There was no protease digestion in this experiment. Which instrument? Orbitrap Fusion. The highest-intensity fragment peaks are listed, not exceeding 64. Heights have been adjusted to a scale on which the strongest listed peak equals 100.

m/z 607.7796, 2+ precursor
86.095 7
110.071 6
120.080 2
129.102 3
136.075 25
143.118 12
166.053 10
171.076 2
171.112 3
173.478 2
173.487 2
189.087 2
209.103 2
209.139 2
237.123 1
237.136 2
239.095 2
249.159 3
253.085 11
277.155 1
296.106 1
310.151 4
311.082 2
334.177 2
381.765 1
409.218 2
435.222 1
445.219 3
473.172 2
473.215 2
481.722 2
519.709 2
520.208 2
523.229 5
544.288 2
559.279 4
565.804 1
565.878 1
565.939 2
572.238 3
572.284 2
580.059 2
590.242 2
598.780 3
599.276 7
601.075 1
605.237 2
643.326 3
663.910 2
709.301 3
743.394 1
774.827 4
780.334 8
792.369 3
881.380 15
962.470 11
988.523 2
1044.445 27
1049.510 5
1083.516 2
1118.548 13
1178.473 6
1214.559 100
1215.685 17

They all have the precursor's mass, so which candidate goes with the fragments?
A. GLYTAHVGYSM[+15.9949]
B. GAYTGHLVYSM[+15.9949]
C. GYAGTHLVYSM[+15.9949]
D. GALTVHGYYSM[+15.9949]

Best fit: A

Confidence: 99%
Fragment matches: 86.095 Imm-L/I; 110.071 Imm-H; 136.075 Imm-Y; 143.118 a2; 166.053 y1; 171.112 b2; 189.087 y2-CH4SO; 209.103 int. AH; 209.139 int. HV-CO; 237.136 int. HV; 249.159 int. LY-CO; 253.085 y2; 277.155 int. LY; 310.151 int. TAH; 334.177 b3; 409.218 int. TAHV; 435.222 b4; 473.172 y4; 473.215 int. YTAH; 572.238 y5; 598.780 parent-H2O²⁺; 643.326 b6; 709.301 y6; 780.334 y7; 881.380 y8; 962.470 b9; 1044.445 y9; 1049.510 b10